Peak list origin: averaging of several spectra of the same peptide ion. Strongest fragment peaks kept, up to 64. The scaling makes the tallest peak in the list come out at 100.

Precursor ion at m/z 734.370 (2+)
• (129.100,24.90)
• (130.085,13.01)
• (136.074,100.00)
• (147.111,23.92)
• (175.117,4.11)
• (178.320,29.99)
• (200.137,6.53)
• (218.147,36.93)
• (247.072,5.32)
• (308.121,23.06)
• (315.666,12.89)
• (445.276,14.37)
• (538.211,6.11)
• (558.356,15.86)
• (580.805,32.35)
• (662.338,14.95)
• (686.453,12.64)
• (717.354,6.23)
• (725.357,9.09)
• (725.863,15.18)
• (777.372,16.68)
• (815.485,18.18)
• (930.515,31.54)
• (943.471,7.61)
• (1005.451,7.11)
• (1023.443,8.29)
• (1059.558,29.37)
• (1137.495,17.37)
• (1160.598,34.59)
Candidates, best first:
* SGYTEDEKLNIAK | 0.99
PTMs: none
Calculated mass: 1466.7253 Da
Intensity explained: 86%
Cleavages seen: 11 of 12
Order not shown by the fragments: S1-G2
Matched peaks:
• (129.100,24.90) "y1-H2O+"
• (130.085,13.01) "y1-NH3+"
• (136.074,100.00) "immonium Y"
• (147.111,23.92) "y1+"
• (175.117,4.11) "?"
• (178.320,29.99) "?"
• (200.137,6.53) "y2-H2O+"
• (218.147,36.93) "y2+"
• (247.072,5.32) "?"
• (308.121,23.06) "b3+"
• (315.666,12.89) "?"
• (445.276,14.37) "y4+"
• (538.211,6.11) "b5+"
• (558.356,15.86) "y5+"
• (580.805,32.35) "y10++"
• (662.338,14.95) "y11++"
• (686.453,12.64) "y6+"
• (717.354,6.23) "?"
• (725.357,9.09) "precursor-H2O++"
• (725.863,15.18) "precursor-H2O++ isotope"
• (777.372,16.68) "?"
• (815.485,18.18) "y7+"
• (930.515,31.54) "y8+"
• (943.471,7.61) "?"
• (1005.451,7.11) "b9-H2O+"
• (1023.443,8.29) "b9+"
• (1059.558,29.37) "y9+"
• (1137.495,17.37) "b10+"
• (1160.598,34.59) "y10+"

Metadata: The analysed material came from Escherichia coli. Frag. method: HCD.